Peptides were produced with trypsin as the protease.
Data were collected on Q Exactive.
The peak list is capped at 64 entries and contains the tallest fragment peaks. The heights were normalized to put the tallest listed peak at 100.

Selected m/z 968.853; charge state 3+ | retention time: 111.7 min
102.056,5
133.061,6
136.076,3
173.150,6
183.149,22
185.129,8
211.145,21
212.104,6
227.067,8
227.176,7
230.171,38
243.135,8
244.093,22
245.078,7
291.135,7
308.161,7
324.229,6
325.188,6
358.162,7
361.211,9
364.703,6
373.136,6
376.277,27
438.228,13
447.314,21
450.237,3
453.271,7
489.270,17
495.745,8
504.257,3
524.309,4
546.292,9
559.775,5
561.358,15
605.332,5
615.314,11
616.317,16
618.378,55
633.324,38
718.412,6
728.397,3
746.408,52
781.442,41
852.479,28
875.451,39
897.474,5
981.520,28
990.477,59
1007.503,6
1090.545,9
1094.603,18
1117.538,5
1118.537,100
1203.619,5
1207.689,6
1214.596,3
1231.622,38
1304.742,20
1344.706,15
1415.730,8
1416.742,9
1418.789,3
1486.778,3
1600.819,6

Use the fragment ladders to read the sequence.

With a charge of 3+, the precursor at m/z 968.853 amounts to 2903.537 Da as a neutral molecule.

The y ions, taken from the C-terminus, build up from water plus a proton (19.018):
y1 376.277: +357.259 = K(+229.16)
y2 447.314: +71.037 = A
y3 561.358: +114.044 = N
y4 618.378: +57.020 = G
y5 781.442: +163.064 = Y
y6 852.479: +71.037 = A
y7 981.520: +129.041 = E
y8 1094.603: +113.083 = L/I
y9 1207.689: +113.086 = L/I
y10 1304.742: +97.053 = P
y11 1418.789: +114.047 = N
From the final y ion to the full peptide (MH+): 1485.76 = an unassigned stretch

Start at 1.007 (a proton) and follow the b series from the N-terminus:
b1 361.211: +360.204 = M with the terminal +229.16
b2 489.270: +128.059 = Q
b3 546.292: +57.022 = G
b4 633.324: +87.032 = S
b5 746.408: +113.084 = L/I
b6 875.451: +129.043 = E
b7 990.477: +115.026 = D
b8 1118.537: +128.060 = Q
b9 1231.622: +113.085 = L/I
b10 1344.706: +113.084 = L/I
b11 1415.730: +71.024 = A
b12 1486.778: +71.048 = A
b13 1600.819: +114.041 = N

The matched peptide is [TMT6plex]-MQGSLEDQIIAANPLLEAYGNAK[TMT6plex], calculated mass 2903.547 Da. Telling L from I takes more than these masses.

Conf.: 99%
Peak annotations: {"y1": 376.277, "y2": 447.314, "y3": 561.358, "y4": 618.378, "y5": 781.442, "y6": 852.479, "y7": 981.520, "y8": 1094.603, "y9": 1207.689, "y10": 1304.742, "y11": 1418.789, "b1": 361.211, "b2": 489.270, "b3": 546.292, "b4": 633.324, "b5": 746.408, "b6": 875.451, "b7": 990.477, "b8": 1118.537, "b9": 1231.622, "b10": 1344.706, "b11": 1415.730, "b12": 1486.778, "b13": 1600.819, "b4-18": 615.314, "b5-18": 728.397, "b9-17": 1214.596, "a4": 605.332, "a5": 718.412, "a8": 1090.545, "a9": 1203.619, "int(PL-28)": 183.149, "int(IA)": 185.129, "int(PL)": 211.145, "int(NP)": 212.104, "int(ED-18)": 227.067, "int(II)": 227.176, "int(LE)": 243.135, "int(DQ)": 244.093, "int(ED)": 245.078, "int(PLL)": 324.229, "int(NPL)": 325.188, "int(LED)": 358.162, "int(EDQ)": 373.136, "int(PLLE)": 453.271, "int(PLLEA)": 524.309, "immonium E": 102.056, "immonium Y": 136.076, "cleaved tag": 230.171, "b11+i": 1416.742}